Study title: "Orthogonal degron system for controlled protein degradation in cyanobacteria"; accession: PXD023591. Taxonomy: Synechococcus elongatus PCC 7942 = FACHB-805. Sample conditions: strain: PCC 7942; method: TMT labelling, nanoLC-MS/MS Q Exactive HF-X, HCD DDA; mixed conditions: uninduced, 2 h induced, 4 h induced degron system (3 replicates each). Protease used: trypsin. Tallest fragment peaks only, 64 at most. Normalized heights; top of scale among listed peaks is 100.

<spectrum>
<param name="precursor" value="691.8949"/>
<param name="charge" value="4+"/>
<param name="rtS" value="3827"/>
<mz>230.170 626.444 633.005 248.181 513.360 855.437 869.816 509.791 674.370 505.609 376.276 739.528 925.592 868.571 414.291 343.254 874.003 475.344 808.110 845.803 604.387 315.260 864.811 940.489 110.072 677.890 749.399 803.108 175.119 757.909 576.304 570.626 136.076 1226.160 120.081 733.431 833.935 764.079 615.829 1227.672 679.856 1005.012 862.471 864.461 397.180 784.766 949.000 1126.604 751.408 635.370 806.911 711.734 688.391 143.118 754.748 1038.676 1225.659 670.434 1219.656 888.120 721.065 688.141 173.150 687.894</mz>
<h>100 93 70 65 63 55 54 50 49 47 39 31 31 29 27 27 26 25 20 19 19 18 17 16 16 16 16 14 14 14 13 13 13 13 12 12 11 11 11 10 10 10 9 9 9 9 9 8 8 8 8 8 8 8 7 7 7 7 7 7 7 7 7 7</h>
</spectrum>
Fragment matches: 376.276 y1+ +K[+229.1629] | 475.344 y2+ +V | 604.387 y3+ +E | 733.431 y4+ +E | 862.471 y5+ +E | 509.791 y6++ +R | 615.829 y8++ +PD | 679.856 y9++ +Q | 757.909 y10++ +R | 505.609 y10+++ | 576.304 y12+++ +PD | 949.000 y14++ +GL | 633.005 y14+++ | 1126.604 y17++ +LIE | 751.408 y17+++ | 808.110 y19+++ +AV | 343.254 b1+ +[+229.1629]-L | 414.291 b2+ +A | 513.360 b3+ +V | 626.444 b4+ +L | 739.528 b5+ +I | 868.571 b6+ +E | 925.592 b7+ +G | 1038.676 b8+ +L | 874.003 b14++ | 721.065 b17+++ +REE | 764.079 b18+++ +E | 749.399 y10-NH3++ | 806.911 y11-NH3++ | 855.437 y12-NH3++ | 940.489 y14-NH3++ | 1005.012 y15-NH3++ | 315.260 a1+ | 230.170 intact tag
First choice: [+229.1629]-LAVLIEGLPDRQPDREEEVK[+229.1629] - confident, 99%
Modified residues: a TMT 6/10/11-plex tag on the N-terminus and a TMT 6/10/11-plex tag on K20 | Precursor error: -1.1 ppm | Cleavages seen: 17 of 19 | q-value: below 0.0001 | Order taken from the database: P9-D10, P13-D14